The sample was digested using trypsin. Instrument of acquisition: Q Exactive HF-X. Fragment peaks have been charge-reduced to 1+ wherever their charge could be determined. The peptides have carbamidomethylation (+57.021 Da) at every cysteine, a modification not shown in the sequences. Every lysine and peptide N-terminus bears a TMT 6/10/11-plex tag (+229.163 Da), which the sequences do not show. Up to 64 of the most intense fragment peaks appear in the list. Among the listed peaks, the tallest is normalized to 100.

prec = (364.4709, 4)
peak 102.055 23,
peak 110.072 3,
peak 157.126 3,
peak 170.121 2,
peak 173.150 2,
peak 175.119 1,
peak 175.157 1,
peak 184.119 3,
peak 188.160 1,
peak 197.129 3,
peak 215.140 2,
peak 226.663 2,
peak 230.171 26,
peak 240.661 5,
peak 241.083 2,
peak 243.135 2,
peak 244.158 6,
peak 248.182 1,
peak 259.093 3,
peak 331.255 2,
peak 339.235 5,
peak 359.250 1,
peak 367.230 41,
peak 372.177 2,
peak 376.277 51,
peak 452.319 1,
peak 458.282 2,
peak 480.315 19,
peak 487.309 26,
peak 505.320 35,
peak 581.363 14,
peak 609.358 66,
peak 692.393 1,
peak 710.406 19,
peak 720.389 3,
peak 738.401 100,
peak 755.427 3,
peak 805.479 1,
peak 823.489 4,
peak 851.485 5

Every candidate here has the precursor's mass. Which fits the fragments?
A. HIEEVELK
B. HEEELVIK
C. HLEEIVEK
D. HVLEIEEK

C

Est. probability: 99%
Peak annotations:
| m/z | ion |
|---|---|
| 376.277 | y1 |
| 505.320 | y2 |
| 367.230 | b1 |
| 184.119 | b1 2+ |
| 480.315 | b2 |
| 240.661 | b2 2+ |
| 609.358 | b3 |
| 738.401 | b4 |
| 851.485 | b5 |
| 359.250 | y1-NH3 |
| 487.309 | y2-H2O |
| 244.158 | y2-H2O 2+ |
| 720.389 | b4-H2O |
| 339.235 | a1 |
| 452.319 | a2 |
| 581.363 | a3 |
| 710.406 | a4 |
| 823.489 | a5 |
| 215.140 | internal LE-CO |
| 241.083 | internal EE-H2O |
| 243.135 | internal LE |
| 259.093 | internal EE |
| 372.177 | internal LEE |
| 102.055 | immonium E |
| 110.072 | immonium H |
| 230.171 | cleaved tag |